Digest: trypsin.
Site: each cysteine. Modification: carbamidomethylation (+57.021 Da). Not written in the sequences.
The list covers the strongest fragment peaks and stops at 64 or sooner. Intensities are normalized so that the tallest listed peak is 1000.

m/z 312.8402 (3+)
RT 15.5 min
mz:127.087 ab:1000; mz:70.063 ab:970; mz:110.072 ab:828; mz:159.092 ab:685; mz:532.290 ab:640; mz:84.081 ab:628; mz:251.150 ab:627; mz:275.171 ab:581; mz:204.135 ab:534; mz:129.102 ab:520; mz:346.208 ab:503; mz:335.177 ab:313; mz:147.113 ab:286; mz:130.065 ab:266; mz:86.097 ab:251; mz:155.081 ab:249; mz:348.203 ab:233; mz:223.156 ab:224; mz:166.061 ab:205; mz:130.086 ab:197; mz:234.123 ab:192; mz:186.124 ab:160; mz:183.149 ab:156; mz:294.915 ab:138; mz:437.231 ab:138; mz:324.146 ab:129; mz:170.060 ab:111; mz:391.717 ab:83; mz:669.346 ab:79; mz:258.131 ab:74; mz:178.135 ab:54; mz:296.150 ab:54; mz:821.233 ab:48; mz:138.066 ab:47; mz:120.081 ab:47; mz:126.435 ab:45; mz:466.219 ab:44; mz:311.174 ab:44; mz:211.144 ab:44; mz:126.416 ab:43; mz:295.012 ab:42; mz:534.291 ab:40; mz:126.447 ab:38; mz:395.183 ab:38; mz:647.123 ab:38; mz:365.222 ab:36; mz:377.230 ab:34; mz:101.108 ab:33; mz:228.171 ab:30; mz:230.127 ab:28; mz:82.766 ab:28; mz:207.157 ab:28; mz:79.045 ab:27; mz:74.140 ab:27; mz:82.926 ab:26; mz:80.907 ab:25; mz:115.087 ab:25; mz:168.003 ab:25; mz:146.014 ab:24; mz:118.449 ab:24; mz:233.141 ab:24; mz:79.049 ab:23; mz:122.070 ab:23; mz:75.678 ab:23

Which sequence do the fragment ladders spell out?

Converting the precursor at m/z 312.8402 (3+) to neutral mass gives 935.499 Da.

We read the y series from the C-terminus, starting from water plus a proton (19.018):
y1 147.113: +128.095 = K
y2 204.135: +57.022 = G
y3 275.171: +71.036 = A
y4 346.208: +71.037 = A
y5 532.290: +186.082 = W
y6 669.346: +137.056 = H
Gap between the last y ion and the whole peptide (MH+): 267.16 = a gap of unknown composition

The steps fix [267.16]HWAAGK, where a mass stands for residues that they leave open.

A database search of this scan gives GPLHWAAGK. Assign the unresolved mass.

Gap 267.16 -> GPL (267.158)
The whole peptide comes to 935.498 Da, against 935.499 measured.

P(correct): 99%
Ion assignments: [(84.081, "immonium K-NH3"), (86.097, "immonium L/I"), (101.108, "immonium K"), (110.072, "immonium H"), (127.087, "a2"), (129.102, "y1-H2O"), (130.086, "y1-NH3"), (147.113, "y1"), (155.081, "b2"), (159.092, "immonium W"), (183.149, "int(PL-CO)"), (186.124, "y2-H2O"), (204.135, "y2"), (211.144, "int(PL)"), (223.156, "int(LH-CO)"), (251.150, "int(LH)"), (258.131, "y5-NH3++"), (275.171, "y3"), (296.150, "int(HW-CO)"), (324.146, "int(HW)"), (335.177, "y6++"), (346.208, "y4"), (348.203, "int(PLH)"), (391.717, "y7++"), (395.183, "int(HWA)"), (437.231, "int(LHW)"), (466.219, "int(HWAA)"), (532.290, "y5"), (669.346, "y6")]